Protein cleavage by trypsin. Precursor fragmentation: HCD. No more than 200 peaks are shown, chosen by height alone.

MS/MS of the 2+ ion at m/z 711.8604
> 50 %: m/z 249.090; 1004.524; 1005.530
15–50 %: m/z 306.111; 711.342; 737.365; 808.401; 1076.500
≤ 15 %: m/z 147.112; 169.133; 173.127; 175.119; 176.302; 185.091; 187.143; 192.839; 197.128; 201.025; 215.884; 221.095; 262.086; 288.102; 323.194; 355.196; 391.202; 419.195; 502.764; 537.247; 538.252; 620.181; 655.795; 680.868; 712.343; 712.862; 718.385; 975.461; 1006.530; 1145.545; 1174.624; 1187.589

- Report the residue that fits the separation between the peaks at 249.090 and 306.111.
  Measured gap 57.021 versus residue mass 57.021: a match to glycine (G).

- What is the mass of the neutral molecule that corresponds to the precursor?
  1421.706 Da [(m/z − 1.00728) × 2].

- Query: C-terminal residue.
  K = lysine.

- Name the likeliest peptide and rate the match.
  M(ox)TGLPVASISSSEK, very high, 99%

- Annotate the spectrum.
  147.11 [y1]; 537.25 [y5]; 737.37 [y7]; 808.40 [y8]; 1004.52 [y10]; 502.76 [y10^2]; 1174.62 [y12]; 249.09 [b2]; 306.11 [b3]; 419.20 [b4]; 185.09 [b2-64]; 288.10 [b3-18]; 355.20 [b4-64]; 221.10 [a2]; 391.20 [a4]; 169.13 [int(PV-28)]; 197.13 [int(PV)]; 538.25 [y5 13C]; 1005.53 [y10 13C]; 1006.53 [y10 13C2]

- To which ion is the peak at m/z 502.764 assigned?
  The signal at m/z 502.764 is annotated y10^2: the last 10 residues (PVASISSSEK), charge 2+.

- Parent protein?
  ATP-dependent Clp protease ATP-binding subunit ClpA (B9G79_12340, A0A1Z3N9Z1, Bdellovibrio bacteriovorus), residues 446 to 459.

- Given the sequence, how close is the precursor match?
  The error is -0.7 ppm relative to the theoretical m/z of 711.8609.